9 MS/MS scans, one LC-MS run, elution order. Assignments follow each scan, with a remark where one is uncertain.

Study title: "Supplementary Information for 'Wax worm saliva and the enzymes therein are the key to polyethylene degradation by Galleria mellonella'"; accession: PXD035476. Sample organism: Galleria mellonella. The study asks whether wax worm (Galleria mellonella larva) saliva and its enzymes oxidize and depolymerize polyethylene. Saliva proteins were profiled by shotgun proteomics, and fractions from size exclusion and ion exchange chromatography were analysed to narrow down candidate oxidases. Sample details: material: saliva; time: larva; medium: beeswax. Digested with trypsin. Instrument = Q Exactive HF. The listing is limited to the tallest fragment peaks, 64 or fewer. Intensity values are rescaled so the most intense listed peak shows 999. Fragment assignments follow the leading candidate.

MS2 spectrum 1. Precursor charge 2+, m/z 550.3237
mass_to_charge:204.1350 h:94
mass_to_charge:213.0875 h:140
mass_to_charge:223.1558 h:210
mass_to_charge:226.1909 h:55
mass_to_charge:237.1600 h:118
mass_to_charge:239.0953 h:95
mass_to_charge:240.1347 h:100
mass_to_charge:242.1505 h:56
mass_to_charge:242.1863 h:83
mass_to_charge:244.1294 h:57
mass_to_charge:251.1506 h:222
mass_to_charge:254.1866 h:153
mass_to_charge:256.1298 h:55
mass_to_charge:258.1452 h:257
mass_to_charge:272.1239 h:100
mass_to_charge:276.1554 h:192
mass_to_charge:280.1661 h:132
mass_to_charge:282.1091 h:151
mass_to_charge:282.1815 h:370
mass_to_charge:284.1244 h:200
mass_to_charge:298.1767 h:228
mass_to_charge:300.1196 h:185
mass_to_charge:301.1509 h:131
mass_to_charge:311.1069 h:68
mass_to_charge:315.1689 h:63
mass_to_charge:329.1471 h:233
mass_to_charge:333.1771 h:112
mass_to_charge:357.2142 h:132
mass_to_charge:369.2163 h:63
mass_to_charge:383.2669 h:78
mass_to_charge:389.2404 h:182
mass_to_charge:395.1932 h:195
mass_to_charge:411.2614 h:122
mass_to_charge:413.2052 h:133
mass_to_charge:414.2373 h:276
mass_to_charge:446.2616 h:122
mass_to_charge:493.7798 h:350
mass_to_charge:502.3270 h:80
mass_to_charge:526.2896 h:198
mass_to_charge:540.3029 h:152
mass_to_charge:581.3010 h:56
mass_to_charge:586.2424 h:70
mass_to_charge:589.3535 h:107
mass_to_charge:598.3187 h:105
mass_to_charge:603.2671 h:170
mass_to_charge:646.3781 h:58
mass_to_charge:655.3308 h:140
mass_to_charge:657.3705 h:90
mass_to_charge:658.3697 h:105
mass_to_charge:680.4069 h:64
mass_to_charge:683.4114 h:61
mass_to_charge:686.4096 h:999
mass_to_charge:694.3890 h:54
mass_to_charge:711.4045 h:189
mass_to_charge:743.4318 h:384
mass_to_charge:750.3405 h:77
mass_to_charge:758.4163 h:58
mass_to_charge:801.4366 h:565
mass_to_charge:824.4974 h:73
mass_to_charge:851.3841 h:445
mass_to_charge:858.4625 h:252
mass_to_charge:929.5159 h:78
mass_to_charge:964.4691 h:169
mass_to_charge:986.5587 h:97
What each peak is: nothing assigned
First choice: unassigned

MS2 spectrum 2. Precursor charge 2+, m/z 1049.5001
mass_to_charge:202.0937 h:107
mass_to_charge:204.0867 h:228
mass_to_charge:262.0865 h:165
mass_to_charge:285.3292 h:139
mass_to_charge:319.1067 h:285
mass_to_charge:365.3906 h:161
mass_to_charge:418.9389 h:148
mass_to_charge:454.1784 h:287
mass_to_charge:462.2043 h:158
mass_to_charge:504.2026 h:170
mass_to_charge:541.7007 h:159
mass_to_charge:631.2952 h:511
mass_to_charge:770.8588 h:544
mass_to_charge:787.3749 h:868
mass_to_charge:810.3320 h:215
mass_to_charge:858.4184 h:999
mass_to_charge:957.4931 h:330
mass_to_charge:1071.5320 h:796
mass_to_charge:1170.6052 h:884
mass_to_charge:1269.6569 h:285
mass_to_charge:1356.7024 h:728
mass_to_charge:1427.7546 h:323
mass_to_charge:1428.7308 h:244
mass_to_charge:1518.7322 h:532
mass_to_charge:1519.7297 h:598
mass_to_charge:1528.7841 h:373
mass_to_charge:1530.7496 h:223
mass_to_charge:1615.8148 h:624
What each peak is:
m/z 858.4184: y8
m/z 1170.6052: y11
m/z 787.3749: y7
m/z 1071.5320: y10
m/z 1356.7024: y13
m/z 1615.8148: y16
m/z 631.2952: y5
m/z 1528.7841: y15
m/z 957.4931: y9
m/z 1427.7546: y14
m/z 319.1067: b3
m/z 1269.6569: y12
m/z 262.0865: b2
First choice: C(+57.02)TGYSTASVVNVAGVNNNNR picked at isotope +1
Assignment confidence: very strong
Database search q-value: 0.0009
Protein: Transferrin-like (LOC113510177, A0A6J1W917)

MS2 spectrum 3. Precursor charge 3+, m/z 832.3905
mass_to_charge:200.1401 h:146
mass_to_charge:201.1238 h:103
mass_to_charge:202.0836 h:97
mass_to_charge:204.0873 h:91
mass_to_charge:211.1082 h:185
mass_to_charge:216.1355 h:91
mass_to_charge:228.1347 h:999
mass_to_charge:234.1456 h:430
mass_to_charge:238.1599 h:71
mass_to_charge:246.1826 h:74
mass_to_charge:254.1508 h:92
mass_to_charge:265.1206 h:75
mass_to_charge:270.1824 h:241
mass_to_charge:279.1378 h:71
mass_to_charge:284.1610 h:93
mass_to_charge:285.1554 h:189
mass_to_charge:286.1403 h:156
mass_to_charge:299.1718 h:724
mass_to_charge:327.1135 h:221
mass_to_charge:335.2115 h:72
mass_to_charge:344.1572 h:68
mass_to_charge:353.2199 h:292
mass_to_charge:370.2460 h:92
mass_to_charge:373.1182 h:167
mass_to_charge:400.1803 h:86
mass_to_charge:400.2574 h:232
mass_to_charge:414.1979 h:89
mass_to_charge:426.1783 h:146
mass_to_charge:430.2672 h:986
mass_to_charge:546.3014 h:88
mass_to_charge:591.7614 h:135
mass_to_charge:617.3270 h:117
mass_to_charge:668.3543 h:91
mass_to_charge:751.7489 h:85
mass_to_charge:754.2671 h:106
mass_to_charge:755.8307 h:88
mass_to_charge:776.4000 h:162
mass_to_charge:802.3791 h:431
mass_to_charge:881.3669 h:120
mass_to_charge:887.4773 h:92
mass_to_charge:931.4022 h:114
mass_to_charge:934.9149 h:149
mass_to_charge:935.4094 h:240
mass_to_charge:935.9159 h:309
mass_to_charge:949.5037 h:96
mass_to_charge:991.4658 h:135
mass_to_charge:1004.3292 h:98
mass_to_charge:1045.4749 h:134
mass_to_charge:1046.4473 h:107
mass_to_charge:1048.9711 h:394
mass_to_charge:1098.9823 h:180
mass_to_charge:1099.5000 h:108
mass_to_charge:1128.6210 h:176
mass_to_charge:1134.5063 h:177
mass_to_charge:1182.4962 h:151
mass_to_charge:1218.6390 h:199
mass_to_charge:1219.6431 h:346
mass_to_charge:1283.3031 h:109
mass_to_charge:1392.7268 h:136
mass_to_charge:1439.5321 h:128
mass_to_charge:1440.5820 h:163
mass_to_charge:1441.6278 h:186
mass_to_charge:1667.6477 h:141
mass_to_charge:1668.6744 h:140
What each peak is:
m/z 228.1347: b2
m/z 430.2672: y4
m/z 299.1718: b3
m/z 802.3791: y7
m/z 234.1456: y2
m/z 1048.9711: y18++
m/z 935.9159: y16++ 2nd isotope
m/z 935.4094: y16++ isotope
m/z 285.1554: int NAV
m/z 211.1082: b2-NH3
m/z 373.1182: int PC(+57.02)D
m/z 1440.5820: y12
m/z 286.1403: int AVD
m/z 934.9149: y16++
m/z 200.1401: a2
m/z 591.7614: y10++
m/z 991.4658: y17++
m/z 1045.4749: y9
m/z 931.4022: y8
m/z 201.1238: int IS
m/z 202.0836: int SN
m/z 284.1610: int PVS
m/z 216.1355: y2-H2O
m/z 344.1572: y6-H2O++
First choice: LNAVDISNNIEEHNEPC(+57.02)DPVSK picked at isotope +1
Assignment confidence: strong
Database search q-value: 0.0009
Protein: Carboxypeptidase (LOC113513809, A0ABM3N4T5)

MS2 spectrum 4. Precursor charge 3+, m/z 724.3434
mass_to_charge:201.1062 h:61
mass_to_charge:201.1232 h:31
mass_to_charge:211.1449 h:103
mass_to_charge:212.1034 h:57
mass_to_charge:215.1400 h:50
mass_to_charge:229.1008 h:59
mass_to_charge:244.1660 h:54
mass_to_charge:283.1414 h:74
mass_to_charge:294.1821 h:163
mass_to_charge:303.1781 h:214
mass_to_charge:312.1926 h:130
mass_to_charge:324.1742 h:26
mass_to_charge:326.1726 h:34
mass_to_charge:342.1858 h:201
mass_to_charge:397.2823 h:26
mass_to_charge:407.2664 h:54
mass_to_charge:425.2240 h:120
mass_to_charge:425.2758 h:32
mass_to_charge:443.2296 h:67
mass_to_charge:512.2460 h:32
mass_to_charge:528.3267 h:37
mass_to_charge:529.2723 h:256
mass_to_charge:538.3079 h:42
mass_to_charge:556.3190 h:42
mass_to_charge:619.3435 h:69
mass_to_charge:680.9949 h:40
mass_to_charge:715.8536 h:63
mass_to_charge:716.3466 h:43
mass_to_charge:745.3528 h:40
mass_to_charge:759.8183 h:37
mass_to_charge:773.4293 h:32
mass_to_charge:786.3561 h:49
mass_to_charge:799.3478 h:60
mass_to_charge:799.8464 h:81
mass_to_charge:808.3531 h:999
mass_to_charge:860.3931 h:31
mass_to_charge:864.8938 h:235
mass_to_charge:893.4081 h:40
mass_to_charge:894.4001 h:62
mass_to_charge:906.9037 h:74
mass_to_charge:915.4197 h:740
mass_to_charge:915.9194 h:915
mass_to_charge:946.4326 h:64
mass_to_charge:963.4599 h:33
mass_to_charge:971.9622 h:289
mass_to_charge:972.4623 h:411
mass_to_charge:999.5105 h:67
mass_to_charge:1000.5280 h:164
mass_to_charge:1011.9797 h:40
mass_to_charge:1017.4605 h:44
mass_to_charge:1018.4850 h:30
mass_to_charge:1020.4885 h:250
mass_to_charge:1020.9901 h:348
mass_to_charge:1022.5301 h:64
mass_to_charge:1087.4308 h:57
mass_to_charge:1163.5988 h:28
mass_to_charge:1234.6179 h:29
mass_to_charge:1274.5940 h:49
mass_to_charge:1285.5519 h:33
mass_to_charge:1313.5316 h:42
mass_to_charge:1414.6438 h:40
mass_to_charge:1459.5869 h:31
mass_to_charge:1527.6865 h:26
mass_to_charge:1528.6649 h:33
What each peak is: nothing assigned
First choice: unassigned

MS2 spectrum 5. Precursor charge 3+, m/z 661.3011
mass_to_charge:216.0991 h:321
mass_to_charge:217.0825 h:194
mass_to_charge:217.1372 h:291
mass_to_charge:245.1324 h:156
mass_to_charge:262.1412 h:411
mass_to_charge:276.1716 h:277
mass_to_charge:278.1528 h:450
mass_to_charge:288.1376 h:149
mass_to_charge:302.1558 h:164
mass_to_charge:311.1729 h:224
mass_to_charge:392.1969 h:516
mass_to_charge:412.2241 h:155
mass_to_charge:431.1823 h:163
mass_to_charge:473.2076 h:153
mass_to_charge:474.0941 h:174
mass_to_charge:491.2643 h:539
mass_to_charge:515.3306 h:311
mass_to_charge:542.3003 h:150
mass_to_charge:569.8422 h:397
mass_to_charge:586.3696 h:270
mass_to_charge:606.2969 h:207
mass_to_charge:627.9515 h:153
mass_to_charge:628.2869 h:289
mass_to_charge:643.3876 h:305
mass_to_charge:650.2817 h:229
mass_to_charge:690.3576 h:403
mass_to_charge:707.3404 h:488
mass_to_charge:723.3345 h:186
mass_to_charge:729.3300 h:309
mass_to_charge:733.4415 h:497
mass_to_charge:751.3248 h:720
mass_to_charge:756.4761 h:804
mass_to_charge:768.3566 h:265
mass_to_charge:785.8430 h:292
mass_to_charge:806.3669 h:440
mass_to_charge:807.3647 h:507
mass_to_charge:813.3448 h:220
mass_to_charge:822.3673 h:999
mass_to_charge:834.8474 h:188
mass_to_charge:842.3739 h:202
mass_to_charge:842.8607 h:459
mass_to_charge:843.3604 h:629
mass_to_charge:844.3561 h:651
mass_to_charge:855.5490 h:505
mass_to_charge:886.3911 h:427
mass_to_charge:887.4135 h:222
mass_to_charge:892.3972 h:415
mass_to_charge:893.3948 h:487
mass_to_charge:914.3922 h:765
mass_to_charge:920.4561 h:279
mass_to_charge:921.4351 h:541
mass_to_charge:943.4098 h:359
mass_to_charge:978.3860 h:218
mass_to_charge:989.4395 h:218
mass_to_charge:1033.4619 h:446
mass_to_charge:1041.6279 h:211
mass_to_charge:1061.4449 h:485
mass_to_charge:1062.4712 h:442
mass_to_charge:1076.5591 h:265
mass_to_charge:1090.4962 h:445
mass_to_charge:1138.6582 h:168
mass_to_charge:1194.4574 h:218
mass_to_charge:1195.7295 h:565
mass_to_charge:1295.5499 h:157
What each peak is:
m/z 844.3561: y7
m/z 843.3604: y14++ isotope
m/z 491.2643: y4
m/z 392.1969: y3
m/z 707.3404: y6
m/z 842.8607: y14++
m/z 278.1528: y2
m/z 1090.4962: y9
m/z 892.3972: b8
m/z 943.4098: y8
m/z 729.3300: b7
m/z 785.8430: y13++
m/z 628.2869: b6
m/z 311.1729: int PVN
m/z 606.2969: y5
m/z 412.2241: b4
First choice: TPVNTDTYFVDTDVNMK plus a sodium ion in place of a proton (+21.982 Da), site not determined
Assignment confidence: strong
Protein: Basic juvenile hormone-suppressible protein 2-like (LOC113516016, A0A6J1WMG8)

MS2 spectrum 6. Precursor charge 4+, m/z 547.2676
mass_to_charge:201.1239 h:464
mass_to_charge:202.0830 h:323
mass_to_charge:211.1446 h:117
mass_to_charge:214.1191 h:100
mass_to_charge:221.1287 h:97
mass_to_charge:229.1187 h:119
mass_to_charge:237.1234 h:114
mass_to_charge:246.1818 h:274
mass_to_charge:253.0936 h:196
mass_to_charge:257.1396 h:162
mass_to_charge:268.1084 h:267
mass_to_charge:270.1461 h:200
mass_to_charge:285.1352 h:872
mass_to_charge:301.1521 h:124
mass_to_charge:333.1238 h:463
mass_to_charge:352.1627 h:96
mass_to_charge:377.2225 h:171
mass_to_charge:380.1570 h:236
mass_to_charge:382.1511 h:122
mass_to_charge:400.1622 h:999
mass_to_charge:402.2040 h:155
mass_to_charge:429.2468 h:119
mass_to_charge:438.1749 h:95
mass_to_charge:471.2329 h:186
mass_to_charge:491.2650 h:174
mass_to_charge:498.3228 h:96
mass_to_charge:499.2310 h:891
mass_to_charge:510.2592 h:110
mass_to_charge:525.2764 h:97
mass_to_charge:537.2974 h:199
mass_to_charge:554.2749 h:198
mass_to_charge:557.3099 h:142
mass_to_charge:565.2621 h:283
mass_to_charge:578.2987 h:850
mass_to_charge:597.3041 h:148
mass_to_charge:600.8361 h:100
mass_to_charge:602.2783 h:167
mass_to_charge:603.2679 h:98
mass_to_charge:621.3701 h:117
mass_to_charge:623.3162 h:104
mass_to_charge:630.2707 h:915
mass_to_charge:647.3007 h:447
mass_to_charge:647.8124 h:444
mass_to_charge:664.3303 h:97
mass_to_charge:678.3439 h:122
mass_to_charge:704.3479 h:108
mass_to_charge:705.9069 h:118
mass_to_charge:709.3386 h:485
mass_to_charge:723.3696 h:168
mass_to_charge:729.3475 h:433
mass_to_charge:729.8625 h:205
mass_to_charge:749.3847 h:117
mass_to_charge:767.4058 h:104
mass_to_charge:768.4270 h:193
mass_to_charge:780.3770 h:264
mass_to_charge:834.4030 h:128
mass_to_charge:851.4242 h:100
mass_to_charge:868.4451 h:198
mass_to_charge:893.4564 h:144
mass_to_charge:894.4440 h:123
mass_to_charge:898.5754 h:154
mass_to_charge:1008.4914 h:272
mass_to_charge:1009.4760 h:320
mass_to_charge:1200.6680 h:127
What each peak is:
m/z 400.1622: b3
m/z 630.2707: b5
m/z 499.2310: b4
m/z 285.1352: b2
m/z 578.2987: y5
m/z 709.3386: y6
m/z 201.1239: int DL-CO
m/z 333.1238: int MSN
m/z 647.3007: b10++
m/z 729.3475: b6
m/z 202.0830: int SN
m/z 565.2621: int YTK(+57.02)D
m/z 246.1818: y2
m/z 1008.4914: y9
m/z 780.3770: y7
m/z 253.0936: int HD
m/z 471.2329: a4
m/z 491.2650: y4
m/z 377.2225: y3
m/z 602.2783: a5
m/z 257.1396: a2
m/z 597.3041: y10++
m/z 893.4564: y8
m/z 301.1521: int K(+57.02)D
m/z 382.1511: b3-H2O
m/z 229.1187: int DL
m/z 352.1627: int HDV
First choice: FHDVMVYTK(+57.02)DLAMSNMVK
Assignment confidence: moderate

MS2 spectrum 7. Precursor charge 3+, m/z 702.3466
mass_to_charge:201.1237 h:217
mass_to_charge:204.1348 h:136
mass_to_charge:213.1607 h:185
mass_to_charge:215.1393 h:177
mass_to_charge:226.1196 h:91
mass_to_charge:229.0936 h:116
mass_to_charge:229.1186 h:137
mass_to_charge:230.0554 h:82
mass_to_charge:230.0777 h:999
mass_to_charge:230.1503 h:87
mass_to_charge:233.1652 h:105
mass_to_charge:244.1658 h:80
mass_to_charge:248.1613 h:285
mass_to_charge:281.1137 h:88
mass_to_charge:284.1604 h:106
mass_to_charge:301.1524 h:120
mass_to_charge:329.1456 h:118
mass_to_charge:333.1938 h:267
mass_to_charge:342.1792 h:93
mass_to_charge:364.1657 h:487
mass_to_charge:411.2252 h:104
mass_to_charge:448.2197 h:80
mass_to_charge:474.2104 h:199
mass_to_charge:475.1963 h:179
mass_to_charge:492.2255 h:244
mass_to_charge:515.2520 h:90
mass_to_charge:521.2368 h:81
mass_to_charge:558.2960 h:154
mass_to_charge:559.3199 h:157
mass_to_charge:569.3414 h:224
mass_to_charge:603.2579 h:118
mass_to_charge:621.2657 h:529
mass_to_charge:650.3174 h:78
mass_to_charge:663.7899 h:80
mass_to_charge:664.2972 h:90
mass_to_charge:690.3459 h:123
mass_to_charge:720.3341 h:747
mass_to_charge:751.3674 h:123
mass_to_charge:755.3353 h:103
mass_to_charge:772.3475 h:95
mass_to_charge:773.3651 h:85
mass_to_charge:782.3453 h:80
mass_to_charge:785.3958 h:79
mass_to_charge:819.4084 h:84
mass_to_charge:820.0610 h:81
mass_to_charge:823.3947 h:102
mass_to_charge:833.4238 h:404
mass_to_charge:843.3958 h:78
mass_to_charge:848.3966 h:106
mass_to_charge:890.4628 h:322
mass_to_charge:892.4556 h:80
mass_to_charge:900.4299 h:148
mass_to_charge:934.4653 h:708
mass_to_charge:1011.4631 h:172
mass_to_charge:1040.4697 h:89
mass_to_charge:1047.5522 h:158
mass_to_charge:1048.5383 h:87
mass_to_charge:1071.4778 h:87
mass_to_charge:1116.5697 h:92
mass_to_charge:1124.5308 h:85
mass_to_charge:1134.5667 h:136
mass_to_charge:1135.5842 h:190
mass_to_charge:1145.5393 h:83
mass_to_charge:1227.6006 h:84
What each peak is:
m/z 230.0777: b2
m/z 720.3341: y6
m/z 934.4653: y8
m/z 621.2657: y5
m/z 364.1657: y3
m/z 833.4238: y7
m/z 492.2255: y4
m/z 201.1237: int SL
m/z 474.2104: y4-H2O
m/z 213.1607: int LV
m/z 475.1963: y4-NH3
m/z 215.1393: int LT
m/z 1047.5522: y9
m/z 229.1186: int VE
m/z 204.1348: y2
m/z 301.1524: a3
m/z 329.1456: b3
m/z 603.2579: y5-H2O
m/z 772.3475: b8
m/z 1116.5697: y10-H2O
m/z 1040.4697: b11-H2O
m/z 843.3958: b9
First choice: N(+0.98)NVGSVEAAQSLTLVEQC(+57.02)GK
Assignment confidence: weak
Alternatives: NN(+0.98)VGSVEAAQSLTLVEQC(+57.02)GK, weak
The site of the modification is ambiguous.

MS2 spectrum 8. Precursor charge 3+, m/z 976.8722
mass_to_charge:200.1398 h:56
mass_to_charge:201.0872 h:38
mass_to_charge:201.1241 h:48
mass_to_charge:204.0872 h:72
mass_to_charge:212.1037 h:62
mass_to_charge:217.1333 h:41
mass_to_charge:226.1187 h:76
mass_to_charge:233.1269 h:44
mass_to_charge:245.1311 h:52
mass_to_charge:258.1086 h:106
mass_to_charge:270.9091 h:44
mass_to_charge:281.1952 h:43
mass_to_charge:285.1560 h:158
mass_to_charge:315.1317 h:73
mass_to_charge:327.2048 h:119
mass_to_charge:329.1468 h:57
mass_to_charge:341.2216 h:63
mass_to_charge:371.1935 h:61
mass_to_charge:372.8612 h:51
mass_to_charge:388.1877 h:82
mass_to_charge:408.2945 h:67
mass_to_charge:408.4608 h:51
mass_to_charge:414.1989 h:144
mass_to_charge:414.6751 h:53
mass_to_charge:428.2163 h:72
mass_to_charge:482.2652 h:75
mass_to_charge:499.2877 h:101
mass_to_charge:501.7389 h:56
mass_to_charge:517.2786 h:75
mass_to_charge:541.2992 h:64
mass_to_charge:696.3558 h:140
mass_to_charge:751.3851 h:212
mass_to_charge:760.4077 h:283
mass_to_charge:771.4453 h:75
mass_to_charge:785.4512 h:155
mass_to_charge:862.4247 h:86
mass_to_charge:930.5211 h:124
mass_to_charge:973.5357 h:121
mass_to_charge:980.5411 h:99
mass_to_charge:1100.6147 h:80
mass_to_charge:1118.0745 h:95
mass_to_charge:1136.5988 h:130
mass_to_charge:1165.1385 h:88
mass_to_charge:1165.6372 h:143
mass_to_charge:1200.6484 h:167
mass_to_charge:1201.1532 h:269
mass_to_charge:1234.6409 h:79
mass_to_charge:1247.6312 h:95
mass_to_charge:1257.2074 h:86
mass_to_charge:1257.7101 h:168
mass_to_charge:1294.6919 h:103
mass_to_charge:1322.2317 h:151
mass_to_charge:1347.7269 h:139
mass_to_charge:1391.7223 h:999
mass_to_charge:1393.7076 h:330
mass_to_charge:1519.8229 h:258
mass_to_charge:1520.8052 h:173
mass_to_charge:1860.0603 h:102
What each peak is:
m/z 1391.7223: y13
m/z 760.4077: y14++
m/z 1201.1532: y22++ isotope
m/z 1519.8229: y14
m/z 1257.7101: y23++ isotope
m/z 1200.6484: y22++
m/z 285.1560: b3
m/z 785.4512: y7
m/z 414.1989: b4
m/z 1165.6372: y21++ isotope
m/z 696.3558: y13++
m/z 1136.5988: y10
m/z 930.5211: y17++
m/z 973.5357: y9
m/z 327.2048: int LVN
m/z 258.1086: int QE
m/z 1294.6919: b12
m/z 1165.1385: y21++
m/z 1257.2074: y23++
m/z 1100.6147: y20++
m/z 315.1317: int GQE
m/z 428.2163: int GQEI
m/z 341.2216: int QLV
m/z 371.1935: int QEI
m/z 329.1468: int AEQ
m/z 201.1241: int VT
m/z 201.0872: int AE
First choice: VGQEIAEQLVNLIKPGTYSTPLAEVTR picked at isotope +2
Assignment confidence: strong
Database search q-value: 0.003
Protein: D-3-phosphoglycerate dehydrogenase (LOC113520105, A0A6J1X4Z2)

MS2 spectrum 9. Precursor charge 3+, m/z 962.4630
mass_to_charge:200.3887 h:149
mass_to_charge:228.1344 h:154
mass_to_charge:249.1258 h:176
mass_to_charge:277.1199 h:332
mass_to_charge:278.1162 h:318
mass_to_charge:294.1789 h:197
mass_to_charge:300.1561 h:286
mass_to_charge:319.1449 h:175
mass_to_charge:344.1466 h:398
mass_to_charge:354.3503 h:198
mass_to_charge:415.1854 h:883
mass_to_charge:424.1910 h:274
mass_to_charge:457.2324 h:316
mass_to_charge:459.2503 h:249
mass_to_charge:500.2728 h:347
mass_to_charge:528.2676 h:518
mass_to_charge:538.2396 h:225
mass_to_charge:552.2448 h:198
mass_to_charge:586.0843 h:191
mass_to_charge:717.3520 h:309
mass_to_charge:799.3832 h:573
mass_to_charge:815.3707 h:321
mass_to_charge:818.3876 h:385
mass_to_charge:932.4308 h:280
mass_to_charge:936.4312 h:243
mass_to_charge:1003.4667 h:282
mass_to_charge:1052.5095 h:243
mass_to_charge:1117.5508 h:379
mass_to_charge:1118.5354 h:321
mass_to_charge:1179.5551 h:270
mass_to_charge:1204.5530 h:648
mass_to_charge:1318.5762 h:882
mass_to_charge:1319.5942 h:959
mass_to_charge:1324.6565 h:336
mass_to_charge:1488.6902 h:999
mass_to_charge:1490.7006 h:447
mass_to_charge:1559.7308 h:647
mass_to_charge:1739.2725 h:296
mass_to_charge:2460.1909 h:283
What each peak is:
m/z 1488.6902: y14
m/z 415.1854: b4
m/z 1318.5762: y12
m/z 1204.5530: y11
m/z 1559.7308: y15
m/z 528.2676: b5
m/z 344.1466: int IDD
m/z 818.3876: y7
m/z 500.2728: a5
m/z 277.1199: int FE
m/z 457.2324: int IDDL
m/z 717.3520: y6
m/z 300.1561: b3
m/z 1003.4667: y9
m/z 932.4308: y8
m/z 459.2503: y3
m/z 249.1258: int FE-CO
m/z 228.1344: int IN
First choice: AIDDLINFFEFAGINSNANTGSNFHR picked at isotope +1
Assignment confidence: moderate
Alternatives: AIDDLIN(+0.98)FFEFAGINSNANTGSNFHR, very weak
Either deamidation, or the instrument picked a heavier isotope.
Protein: LOW QUALITY PROTEIN: uncharacterized protein LOC113519879 (LOC113519879, A0ABM3MZ11)